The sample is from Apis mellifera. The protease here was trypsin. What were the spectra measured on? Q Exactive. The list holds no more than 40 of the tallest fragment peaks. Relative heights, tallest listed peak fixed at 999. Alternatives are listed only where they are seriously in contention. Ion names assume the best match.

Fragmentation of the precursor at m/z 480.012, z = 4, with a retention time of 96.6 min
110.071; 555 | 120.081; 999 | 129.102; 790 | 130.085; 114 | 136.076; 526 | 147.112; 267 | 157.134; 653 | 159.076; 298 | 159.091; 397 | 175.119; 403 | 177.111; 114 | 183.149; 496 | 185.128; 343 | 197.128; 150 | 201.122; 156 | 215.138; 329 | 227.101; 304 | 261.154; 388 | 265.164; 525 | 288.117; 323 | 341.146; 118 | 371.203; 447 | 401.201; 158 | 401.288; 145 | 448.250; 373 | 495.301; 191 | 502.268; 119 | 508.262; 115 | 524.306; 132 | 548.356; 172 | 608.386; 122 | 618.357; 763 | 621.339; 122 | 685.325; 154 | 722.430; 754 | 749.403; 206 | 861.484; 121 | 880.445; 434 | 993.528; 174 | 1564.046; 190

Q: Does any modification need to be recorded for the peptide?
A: Modifications to report: none.

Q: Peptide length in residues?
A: 17 residues long.

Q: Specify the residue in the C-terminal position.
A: It is lysine (K).

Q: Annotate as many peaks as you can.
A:
147.112: y1
371.203: y3
508.262: y4
749.403: y6
880.445: y7
993.528: y8
185.128: b2
524.306: b5
129.102: y1-18
130.085: y1-17
157.134: a2
288.117: internal SAE
401.201: internal ISAE
110.071: immonium H

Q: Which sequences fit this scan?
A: {"ALEPIISAEIMQLHHSK": 0.99}

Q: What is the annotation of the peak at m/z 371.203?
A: Ion y3 is the peak at m/z 371.203: the last 3 residues (HSK), charge 1+.

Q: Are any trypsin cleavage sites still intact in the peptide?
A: The peptide contains none.

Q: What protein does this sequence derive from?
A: Superoxide dismutase (410082, A0A7M6UW24), residues 33 to 49.

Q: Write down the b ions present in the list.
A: b2 and b5.